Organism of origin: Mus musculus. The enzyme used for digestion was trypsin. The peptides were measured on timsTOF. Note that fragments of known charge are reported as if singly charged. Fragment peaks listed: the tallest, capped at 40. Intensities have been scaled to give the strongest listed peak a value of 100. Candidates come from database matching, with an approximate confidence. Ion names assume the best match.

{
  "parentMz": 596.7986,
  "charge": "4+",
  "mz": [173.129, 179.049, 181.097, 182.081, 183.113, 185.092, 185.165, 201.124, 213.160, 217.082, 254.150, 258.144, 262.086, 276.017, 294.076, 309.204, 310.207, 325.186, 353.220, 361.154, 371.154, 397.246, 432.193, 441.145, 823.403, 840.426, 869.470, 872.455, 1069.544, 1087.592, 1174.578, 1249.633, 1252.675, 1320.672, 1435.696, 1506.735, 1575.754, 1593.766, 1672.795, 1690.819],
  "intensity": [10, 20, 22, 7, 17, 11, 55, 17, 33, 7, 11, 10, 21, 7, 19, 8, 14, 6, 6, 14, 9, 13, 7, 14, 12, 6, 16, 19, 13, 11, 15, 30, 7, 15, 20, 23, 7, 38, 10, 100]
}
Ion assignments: no ion series assigned
Assignment: no reliable match
Measured neutral mass: 2383.165 Da